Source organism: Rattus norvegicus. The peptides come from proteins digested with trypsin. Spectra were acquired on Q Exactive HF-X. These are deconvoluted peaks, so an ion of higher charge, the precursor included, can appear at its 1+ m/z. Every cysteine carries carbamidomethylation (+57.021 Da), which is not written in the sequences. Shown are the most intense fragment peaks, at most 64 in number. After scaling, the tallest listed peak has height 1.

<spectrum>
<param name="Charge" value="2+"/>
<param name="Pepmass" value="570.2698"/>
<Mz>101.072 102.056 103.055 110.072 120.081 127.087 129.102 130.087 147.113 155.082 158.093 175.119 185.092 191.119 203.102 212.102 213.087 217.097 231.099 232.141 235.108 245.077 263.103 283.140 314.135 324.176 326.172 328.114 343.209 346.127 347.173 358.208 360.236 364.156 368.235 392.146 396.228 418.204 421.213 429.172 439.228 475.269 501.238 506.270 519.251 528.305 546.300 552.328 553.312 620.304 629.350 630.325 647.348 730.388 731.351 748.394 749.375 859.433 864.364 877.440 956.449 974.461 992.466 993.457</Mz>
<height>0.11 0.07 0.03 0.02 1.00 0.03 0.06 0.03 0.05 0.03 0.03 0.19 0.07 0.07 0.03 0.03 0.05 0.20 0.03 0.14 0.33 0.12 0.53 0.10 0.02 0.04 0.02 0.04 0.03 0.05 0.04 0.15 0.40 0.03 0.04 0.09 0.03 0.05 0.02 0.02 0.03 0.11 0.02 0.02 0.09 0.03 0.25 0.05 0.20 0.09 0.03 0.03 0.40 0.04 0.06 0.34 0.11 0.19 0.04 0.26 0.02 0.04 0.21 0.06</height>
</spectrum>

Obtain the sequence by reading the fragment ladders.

The precursor appears at m/z 570.2698 with charge 2+; its neutral mass is 1138.525 Da.

Series: y; read from: C-terminus; start: water plus a proton (19.018):
y1 147.113: +128.095 = K
y3 360.236: +213.123 = a gap consistent with G + R, or N + V
y4 475.269: +115.033 = D
y5 546.300: +71.031 = A
y6 647.348: +101.048 = T
y7 748.394: +101.046 = T
y8 877.440: +129.046 = E
y9 992.466: +115.026 = D
Step from the last y ion to MH+: 147.07 = F

b ladder, starting at 1.007 for a proton, read from the N-terminus:
b2 263.103: +262.096 = a gap consistent with D + F, or M + M
b3 392.146: +129.043 = E

So far the sequence reads FDETTAD<gap 213.123>K, with masses in place of the unread parts.

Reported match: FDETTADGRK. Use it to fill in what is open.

The gap of 213.123 is GR, calculated 213.123.
The peptide's calculated mass is 1138.525 Da.

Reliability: very high
Peak identities: 102.06 is immonium E, 120.08 is immonium F, 129.10 is y1-18, 130.09 is y1-17, 147.11 is y1, 185.09 is internal TT-18, 203.10 is internal TT, 213.09 is internal ET-18, 231.10 is internal ET, 235.11 is a2, 245.08 is internal DE, 263.10 is b2, 324.18 is y6(2+), 328.11 is internal DET-18, 343.21 is y3-17, 346.13 is internal DET, 360.24 is y3, 392.15 is b3, 439.23 is y8(2+), 475.27 is y4, 546.30 is y5, 630.33 is y6-17, 647.35 is y6, 730.39 is y7-18, 748.39 is y7, 859.43 is y8-18, 877.44 is y8, 974.46 is y9-18, 992.47 is y9